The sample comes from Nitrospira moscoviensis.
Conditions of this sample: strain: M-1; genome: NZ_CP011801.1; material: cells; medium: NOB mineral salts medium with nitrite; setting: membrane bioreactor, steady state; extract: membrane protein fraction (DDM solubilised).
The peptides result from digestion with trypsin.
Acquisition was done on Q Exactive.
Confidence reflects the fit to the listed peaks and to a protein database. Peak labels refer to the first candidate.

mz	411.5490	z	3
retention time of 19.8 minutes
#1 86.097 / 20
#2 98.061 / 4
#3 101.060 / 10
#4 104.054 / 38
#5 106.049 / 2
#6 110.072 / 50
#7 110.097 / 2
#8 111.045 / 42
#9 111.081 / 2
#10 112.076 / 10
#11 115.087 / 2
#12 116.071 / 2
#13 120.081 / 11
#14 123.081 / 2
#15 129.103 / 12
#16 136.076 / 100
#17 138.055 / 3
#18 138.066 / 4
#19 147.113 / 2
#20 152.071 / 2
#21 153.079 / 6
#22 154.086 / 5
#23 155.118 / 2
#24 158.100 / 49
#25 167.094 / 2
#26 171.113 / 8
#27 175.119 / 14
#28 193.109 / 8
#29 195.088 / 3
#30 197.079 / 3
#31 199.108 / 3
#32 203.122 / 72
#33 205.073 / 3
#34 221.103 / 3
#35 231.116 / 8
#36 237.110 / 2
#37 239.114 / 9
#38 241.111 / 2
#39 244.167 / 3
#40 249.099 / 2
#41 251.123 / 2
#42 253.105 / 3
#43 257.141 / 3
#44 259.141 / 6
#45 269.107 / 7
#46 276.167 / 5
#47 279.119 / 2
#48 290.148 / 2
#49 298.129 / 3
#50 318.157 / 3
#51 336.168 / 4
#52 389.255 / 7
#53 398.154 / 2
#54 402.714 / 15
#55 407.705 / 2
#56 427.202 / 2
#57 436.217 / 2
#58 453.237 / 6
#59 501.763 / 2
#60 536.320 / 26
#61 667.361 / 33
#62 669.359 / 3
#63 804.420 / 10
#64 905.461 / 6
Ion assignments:
175.119  y1
276.167  y2
389.255  y3
536.320  y4
667.361  y5
804.420  y6
402.714  y6^2
905.461  y7
453.237  y7^2
501.763  y8^2
231.116  b2
259.141  y2-NH3
203.122  a2
171.113  int(PT-CO)
199.108  int(PT)
221.103  int(TH-H2O)
239.114  int(TH)
241.111  int(HM-CO)
251.123  int(MF-CO)
269.107  int(HM)
279.119  int(MF)
318.157  int(PTH-H2O)
336.168  int(PTH)
86.097  Imm-L/I
104.054  Imm-M
110.072  Imm-H
120.081  Imm-F
What it could be: {"MVPTHMFLTR": "99%"}
Modified residues: none
Calculated monoisotopic mass: 1231.6206 Da
Share of listed intensity explained: 54%
Backbone bonds with an ion: 8 of 9
Protein: Pyruvoyl-dependent arginine decarboxylase AaxB (pdaD, A0A0K2GIA2)
Protein's organism: Nitrospira moscoviensis
Neutral mass: 1231.625 Da
Order taken from the database: M1-V2